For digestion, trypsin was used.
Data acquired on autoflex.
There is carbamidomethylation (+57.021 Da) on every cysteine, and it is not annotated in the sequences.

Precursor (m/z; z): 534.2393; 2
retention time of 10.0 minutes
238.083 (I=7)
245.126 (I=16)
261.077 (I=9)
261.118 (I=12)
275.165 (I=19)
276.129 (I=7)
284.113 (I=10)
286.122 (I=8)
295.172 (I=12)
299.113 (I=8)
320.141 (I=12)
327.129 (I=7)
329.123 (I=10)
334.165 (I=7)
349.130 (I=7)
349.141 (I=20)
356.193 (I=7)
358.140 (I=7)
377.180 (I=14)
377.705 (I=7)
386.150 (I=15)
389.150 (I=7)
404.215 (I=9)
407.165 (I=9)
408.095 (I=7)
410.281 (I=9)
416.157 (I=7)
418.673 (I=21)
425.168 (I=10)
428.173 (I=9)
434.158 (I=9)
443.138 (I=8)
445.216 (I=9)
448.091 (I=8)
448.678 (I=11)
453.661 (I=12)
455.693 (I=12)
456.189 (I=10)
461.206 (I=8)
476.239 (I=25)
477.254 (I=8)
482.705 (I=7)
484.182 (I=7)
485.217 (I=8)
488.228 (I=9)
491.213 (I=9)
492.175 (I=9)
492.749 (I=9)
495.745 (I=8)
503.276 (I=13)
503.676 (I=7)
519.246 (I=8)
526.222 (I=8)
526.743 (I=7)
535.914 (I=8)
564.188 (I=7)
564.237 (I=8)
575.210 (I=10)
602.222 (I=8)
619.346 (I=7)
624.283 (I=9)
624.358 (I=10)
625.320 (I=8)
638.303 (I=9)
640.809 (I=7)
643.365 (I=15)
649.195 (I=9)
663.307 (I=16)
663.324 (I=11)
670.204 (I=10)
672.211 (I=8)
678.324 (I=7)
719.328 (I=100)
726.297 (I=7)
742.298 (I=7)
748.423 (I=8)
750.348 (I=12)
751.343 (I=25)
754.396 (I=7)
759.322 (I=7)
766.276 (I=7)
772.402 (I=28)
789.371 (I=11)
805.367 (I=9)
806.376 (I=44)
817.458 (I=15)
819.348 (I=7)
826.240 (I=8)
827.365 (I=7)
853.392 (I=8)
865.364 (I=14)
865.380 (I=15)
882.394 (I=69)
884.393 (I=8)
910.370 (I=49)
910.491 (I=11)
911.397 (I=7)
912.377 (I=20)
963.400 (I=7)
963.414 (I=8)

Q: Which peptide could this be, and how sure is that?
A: NAYNEVDSR (very high, 98%)

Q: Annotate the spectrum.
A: 245.126 (y2-NH3) | 377.180 (y3) | 476.239 (y4) | 575.210 (b5-NH3) | 719.328 (y6) | 865.364 (y7-NH3) | 882.394 (y7)

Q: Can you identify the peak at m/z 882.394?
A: The ion y7 accounts for m/z 882.394: the last 7 residues (YNEVDSR), charge 1+.

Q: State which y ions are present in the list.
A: y3, y4, y6 and y7.

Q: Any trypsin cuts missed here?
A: No, none.

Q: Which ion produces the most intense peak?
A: Identity of m/z 719.328: y6 - the last 6 residues (NEVDSR), charge 1+.